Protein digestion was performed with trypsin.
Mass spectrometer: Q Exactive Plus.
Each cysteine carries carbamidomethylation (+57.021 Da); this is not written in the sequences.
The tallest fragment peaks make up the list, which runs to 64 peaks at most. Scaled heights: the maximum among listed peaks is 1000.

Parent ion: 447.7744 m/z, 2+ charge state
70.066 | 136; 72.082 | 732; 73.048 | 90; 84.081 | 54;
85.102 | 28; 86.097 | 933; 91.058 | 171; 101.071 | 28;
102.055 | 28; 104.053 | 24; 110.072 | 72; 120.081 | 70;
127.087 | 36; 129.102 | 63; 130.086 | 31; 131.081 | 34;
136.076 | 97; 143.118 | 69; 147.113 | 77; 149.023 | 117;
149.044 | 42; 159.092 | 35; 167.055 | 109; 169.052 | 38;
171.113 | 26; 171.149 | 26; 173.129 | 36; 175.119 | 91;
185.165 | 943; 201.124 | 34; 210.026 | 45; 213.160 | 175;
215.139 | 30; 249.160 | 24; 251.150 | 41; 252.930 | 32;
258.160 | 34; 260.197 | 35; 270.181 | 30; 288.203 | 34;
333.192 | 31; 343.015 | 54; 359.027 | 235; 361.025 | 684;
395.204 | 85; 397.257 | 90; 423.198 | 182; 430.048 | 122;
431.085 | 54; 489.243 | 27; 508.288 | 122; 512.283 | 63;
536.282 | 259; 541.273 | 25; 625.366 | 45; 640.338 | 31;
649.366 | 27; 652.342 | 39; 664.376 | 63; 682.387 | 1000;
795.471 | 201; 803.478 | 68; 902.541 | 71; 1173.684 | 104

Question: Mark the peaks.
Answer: 147.11 -> y_1 | 260.20 -> y_2 | 397.26 -> y_3 | 512.28 -> y_4 | 625.37 -> y_5 | 682.39 -> y_6 | 795.47 -> y_7 | 213.16 -> b_2 | 270.18 -> b_3 | 129.10 -> y_1-H2O | 130.09 -> y_1-NH3 | 664.38 -> y_6-H2O | 185.17 -> a_2 | 143.12 -> internal IG-CO | 171.11 -> internal IG | 251.15 -> internal HI | 423.20 -> internal GIDH | 72.08 -> V immonium | 84.08 -> K-NH3 immonium | 86.10 -> L/I immonium | 110.07 -> H immonium

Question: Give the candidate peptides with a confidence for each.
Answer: VIGIDHIK, probability 0.99

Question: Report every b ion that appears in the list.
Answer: b2 and b3.